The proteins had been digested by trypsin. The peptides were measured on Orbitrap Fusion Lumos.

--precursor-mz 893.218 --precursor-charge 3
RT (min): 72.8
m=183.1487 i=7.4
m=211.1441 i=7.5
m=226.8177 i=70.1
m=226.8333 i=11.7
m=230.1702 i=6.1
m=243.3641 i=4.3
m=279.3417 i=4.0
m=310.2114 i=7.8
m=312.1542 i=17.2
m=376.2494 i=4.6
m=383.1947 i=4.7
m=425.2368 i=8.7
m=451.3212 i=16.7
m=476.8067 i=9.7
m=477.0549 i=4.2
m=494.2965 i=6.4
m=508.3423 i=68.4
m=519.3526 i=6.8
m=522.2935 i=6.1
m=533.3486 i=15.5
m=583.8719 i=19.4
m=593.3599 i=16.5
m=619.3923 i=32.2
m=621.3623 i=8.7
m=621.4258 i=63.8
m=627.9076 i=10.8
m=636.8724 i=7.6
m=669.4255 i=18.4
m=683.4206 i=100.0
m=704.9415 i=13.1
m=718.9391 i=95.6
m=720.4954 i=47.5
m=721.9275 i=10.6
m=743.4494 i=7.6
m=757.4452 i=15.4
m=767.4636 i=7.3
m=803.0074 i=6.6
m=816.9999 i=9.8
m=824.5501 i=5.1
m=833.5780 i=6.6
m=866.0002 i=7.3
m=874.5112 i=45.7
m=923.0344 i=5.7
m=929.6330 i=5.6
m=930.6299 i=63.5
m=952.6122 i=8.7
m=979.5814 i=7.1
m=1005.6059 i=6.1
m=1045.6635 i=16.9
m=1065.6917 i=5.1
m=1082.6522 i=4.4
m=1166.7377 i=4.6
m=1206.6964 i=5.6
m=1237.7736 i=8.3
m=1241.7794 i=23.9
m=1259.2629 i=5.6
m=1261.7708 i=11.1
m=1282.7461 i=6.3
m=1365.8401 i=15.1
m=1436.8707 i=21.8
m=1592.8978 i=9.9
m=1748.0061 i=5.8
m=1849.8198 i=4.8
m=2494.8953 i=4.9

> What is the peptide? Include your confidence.
* (+304.21)-SK(+304.21)QLTAQAPVDPIVLGK(+304.21) [confident]

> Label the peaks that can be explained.
| m/z | ion |
|---|---|
| 183.1487 | PI-CO internal |
| 211.1441 | PI internal |
| 310.2114 | PIV internal |
| 312.1542 | PVD internal |
| 383.1947 | APVD internal |
| 425.2368 | VDPI internal |
| 451.3212 | y1 |
| 476.8067 | b3++ |
| 508.3423 | y2 |
| 522.2935 | PVDPI internal |
| 533.3486 | b4++ |
| 583.8719 | b5++ |
| 619.3923 | b6++ |
| 621.3623 | PVDPIV internal |
| 621.4258 | y3 |
| 683.4206 | b7++ |
| 718.9391 | b8++ |
| 720.4954 | y4 |
| 767.4636 | b9++ |
| 816.9999 | b10++ |
| 824.5501 | b2 |
| 833.5780 | y5 |
| 866.0002 | b11-NH3++ |
| 874.5112 | b11++ |
| 923.0344 | b12++ |
| 930.6299 | y6 |
| 952.6122 | b3 |
| 979.5814 | b13++ |
| 1045.6635 | y7 |
| 1065.6917 | b4 |
| 1166.7377 | b5 |
| 1237.7736 | b6 |
| 1241.7794 | y9 |
| 1365.8401 | b7 |
| 1436.8707 | b8 |
| 1748.0061 | b11 |